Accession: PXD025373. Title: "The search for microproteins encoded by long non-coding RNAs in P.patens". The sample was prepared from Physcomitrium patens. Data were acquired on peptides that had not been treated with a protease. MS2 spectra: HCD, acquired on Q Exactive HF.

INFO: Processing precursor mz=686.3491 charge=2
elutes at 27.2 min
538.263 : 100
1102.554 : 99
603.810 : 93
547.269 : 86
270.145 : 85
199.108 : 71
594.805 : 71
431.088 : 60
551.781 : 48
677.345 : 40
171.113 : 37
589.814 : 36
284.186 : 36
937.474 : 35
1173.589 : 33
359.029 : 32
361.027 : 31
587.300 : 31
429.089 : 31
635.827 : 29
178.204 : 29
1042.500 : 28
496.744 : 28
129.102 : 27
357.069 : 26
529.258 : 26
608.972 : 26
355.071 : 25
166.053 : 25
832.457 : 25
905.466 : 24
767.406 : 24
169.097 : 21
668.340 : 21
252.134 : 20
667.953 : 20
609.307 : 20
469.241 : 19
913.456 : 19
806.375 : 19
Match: TPAPAKSDHSTLF
Assignment confidence: almost certain, 99%
PTMs: none
Elemental formula: C61H94N16O20
Monoisotopic mass: 1370.6830 Da
Precursor mass error: +0.4 ppm
From protein: Uncharacterized protein (LOC112275815, A9SVQ5)
Protein positions: 114-126
Species: Physcomitrium patens
Measured neutral mass: 1370.684 Da
Fragment assignments:
806.38 → y7
1102.55 → y10
551.78 → y10++
1173.59 → y11
587.30 → y11++
635.83 → y12++
199.11 → b2
270.15 → b3
496.74 → b10++
547.27 → b11++
603.81 → b12++
252.13 → b3-H2O
538.26 → b11-H2O++
594.81 → b12-H2O++
171.11 → a2
677.35 → precursor-H2O++
169.10 → int. PA